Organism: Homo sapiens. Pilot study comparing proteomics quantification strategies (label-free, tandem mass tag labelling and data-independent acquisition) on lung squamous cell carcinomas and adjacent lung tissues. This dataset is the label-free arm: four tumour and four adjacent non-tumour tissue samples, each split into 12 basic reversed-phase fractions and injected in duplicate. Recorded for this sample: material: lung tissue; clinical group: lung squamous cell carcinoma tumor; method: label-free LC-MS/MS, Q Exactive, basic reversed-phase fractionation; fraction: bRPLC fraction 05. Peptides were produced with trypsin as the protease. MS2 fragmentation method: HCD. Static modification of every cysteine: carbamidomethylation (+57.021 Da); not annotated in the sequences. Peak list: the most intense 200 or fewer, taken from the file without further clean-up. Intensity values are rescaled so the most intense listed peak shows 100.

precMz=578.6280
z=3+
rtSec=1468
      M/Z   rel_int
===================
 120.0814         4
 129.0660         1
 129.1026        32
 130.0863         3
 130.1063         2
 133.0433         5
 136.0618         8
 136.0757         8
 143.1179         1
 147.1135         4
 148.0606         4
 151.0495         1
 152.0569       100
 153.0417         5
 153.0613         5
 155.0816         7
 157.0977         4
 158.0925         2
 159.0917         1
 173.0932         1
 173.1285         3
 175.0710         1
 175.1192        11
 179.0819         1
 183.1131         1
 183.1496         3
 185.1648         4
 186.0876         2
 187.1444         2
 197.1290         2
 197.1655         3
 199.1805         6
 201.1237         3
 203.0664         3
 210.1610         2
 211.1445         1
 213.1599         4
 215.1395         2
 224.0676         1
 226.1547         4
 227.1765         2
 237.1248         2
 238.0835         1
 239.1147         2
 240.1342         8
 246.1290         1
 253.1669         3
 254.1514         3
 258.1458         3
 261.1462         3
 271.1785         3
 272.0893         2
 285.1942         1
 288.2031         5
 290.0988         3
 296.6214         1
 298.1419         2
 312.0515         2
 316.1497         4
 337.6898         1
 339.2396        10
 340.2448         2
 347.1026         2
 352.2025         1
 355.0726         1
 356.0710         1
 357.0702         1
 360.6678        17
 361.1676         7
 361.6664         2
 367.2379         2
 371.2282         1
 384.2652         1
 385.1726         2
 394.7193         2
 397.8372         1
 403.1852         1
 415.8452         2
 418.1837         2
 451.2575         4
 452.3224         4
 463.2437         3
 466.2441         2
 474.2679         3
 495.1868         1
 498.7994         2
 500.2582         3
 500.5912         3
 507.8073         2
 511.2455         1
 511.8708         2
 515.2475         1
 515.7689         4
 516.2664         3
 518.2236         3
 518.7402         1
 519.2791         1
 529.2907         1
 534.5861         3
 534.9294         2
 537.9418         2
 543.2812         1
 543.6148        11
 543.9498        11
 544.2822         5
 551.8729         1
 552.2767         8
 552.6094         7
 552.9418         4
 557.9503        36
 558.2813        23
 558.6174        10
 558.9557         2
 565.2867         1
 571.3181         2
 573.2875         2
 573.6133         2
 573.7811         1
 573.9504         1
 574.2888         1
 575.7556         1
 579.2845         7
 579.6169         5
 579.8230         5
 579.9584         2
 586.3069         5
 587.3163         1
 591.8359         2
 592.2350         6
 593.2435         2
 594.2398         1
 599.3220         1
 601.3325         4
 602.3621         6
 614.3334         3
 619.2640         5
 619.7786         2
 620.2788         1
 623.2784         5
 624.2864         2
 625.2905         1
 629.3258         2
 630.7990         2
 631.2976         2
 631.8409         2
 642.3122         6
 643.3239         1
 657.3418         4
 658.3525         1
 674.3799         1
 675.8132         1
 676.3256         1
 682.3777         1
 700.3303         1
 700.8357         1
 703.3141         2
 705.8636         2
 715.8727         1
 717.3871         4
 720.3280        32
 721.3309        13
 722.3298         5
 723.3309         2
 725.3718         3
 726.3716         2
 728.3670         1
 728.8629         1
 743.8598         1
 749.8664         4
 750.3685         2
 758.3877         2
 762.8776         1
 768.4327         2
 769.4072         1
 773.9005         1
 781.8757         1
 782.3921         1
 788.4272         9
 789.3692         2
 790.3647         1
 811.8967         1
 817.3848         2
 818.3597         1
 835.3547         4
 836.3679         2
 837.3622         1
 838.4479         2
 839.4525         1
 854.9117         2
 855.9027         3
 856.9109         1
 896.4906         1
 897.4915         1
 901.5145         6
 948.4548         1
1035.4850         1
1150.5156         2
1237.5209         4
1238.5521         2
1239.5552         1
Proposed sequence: (carb)-KVLISDSLDPCCRK (confidence 99%)
Modified residues: carbamylation on the N-terminus | Formula: C71H124N22O24S2 | Matched intensity: 22% | Protein match: D-3-phosphoglycerate dehydrogenase (PHGDH, O43175) | Location: 8-21 | Observed mass: 1732.862 Da | Order not fixed by the main ion series: C12-R13
Fragment annotation: y1 +K = 147.11 | y3 +CR = 463.24 | y4 +C = 623.28 | y5 +P = 720.33 | y5++ = 360.67 | y6 +D = 835.35 | y6++ = 418.18 | y7 +L = 948.45 | y8 +S = 1035.49 | y9 +D = 1150.52 | y9++ = 575.76 | y10 +S = 1237.52 | y10++ = 619.26 | y11++ +I = 675.81 | y13++ +VL = 781.88 | b2 +(carb)-KV = 271.18 | b3 +L = 384.27 | y1-H2O = 129.10 | y1-NH3 = 130.09 | y5-NH3 = 703.31 | b2-H2O = 253.17 | b2-NH3 = 254.15 | b3-NH3 = 367.24 | b6-NH3 = 682.38 | b7-H2O = 768.43 | b7-NH3 = 769.41 | imm(C(cam)) = 133.04 | y1-H2O isotope = 130.11 | y5++ isotope = 361.17 | y5++ 2nd isotope = 361.67 | y4 isotope = 624.29 | y4 2nd isotope = 625.29 | y5 isotope = 721.33 | y5 2nd isotope = 722.33 | y5 3rd isotope = 723.33